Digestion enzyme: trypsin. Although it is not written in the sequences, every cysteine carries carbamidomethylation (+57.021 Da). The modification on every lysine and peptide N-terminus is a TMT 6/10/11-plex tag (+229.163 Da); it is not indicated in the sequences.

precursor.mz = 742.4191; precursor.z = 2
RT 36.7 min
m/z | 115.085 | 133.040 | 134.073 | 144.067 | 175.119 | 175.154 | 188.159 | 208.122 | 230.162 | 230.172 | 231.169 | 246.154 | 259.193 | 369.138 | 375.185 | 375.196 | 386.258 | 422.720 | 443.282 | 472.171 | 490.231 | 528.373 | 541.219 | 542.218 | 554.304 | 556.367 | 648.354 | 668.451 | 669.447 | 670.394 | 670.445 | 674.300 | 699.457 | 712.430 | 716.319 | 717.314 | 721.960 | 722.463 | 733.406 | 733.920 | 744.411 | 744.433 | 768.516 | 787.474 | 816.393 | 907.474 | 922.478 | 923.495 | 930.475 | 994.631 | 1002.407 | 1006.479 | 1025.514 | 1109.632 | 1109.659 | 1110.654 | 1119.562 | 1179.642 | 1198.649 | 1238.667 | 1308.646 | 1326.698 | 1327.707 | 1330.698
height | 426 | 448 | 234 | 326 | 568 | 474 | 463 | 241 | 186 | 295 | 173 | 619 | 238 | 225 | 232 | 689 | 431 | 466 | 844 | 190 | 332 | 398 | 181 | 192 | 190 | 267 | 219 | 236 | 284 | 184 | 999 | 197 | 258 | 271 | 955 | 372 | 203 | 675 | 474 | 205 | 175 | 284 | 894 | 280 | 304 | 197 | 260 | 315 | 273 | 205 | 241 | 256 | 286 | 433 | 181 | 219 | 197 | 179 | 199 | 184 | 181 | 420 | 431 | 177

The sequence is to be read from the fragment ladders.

Precursor record: m/z 742.4191 | charge 2+ | neutral mass 1482.824 Da.

y ladder, read from the C-terminal end, beginning with water plus a proton (19.018):
y1 175.119: +156.101 = R
y2 246.154: +71.035 = A
y3 375.196: +129.042 = E
y4 490.231: +115.035 = D
y6 716.319: +226.088 = tentatively E + P, order unknown
From the end of the y ladder to the whole peptide (MH+): 767.51 = a stretch that the mass alone does not identify

b series, N-terminal end first, starting from the mass of a proton (1.007):
b? 386.258: +385.251 = tentatively R, or G + V, after taking off the terminal +229.16, order unknown
b? 443.282: +57.024 = G
b? 556.367: +113.085 = L/I
b? 669.447: +113.080 = L/I
b? 768.516: +99.069 = V
b? 994.631: +226.115 = tentatively E + P, order unknown

What the steps support is [385.251]GLLV[226.115]DEAR; they leave the rest open. L stands for leucine or isoleucine, which have the same mass.

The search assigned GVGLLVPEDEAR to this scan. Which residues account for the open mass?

The gap of 385.251 is [TMT6plex]-GV, calculated 385.253.
The gap of 226.115 is PE, calculated 226.095.
The whole peptide comes to 1482.824 Da, against 1482.824 measured.

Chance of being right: 0.99
Fragment ions: y1 175.119, intact tag 230.172, y2 246.154, a1 259.193, y3 375.196, b2 386.258, b3 443.282, y4 490.231, a4 528.373, b4 556.367, b5 669.447, y6 716.319, parent-H2O²⁺ 733.406, parent-NH3²⁺ 733.920, b6 768.516, b8 994.631, b9 1109.632, y11-H2O 1179.642, b10 1238.667